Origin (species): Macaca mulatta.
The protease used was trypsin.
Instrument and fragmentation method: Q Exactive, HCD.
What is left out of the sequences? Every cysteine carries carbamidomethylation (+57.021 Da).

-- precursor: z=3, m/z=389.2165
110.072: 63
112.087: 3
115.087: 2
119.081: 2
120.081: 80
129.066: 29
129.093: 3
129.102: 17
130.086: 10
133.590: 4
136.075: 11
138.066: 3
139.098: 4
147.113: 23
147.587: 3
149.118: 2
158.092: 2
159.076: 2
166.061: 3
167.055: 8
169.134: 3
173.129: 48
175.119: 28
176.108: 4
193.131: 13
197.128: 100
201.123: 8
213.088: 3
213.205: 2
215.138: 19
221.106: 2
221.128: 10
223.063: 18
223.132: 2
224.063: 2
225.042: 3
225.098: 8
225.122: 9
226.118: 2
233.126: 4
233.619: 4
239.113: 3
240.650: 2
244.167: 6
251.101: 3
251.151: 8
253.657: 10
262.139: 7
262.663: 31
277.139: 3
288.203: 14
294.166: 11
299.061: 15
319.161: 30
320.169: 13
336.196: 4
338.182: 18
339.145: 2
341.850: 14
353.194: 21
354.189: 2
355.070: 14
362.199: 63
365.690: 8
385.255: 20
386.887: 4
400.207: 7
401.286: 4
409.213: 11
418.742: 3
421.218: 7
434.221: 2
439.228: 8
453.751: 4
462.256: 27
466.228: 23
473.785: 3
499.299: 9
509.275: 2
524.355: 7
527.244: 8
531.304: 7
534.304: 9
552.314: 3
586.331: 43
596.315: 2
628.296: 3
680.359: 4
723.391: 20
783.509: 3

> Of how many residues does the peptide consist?
The peptide has 10 residues.

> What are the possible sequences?
EISIHSNPLR, probable, 95%

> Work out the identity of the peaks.
immonium H = 110.072, immonium R-NH3 = 112.087, y1-NH3 = 158.092, y1 = 175.119, y3^2+ = 193.131, a2 = 215.138, b2-H2O = 225.122, y2 = 288.203, int. SIH-H2O = 320.169, int. SIH = 338.182, y6-H2O^2+ = 353.194, y6^2+ = 362.199, y3 = 385.255, y7^2+ = 418.742, y8^2+ = 462.256, y4 = 499.299, y5 = 586.331, y6 = 723.391

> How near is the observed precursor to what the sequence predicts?
Error +2.2 ppm vs. calculated m/z 389.2157.

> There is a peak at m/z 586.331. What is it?
Peak at m/z 586.331, assigned y5: the last 5 residues (SNPLR), charge 1+.

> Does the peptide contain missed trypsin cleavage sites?
The peptide contains none.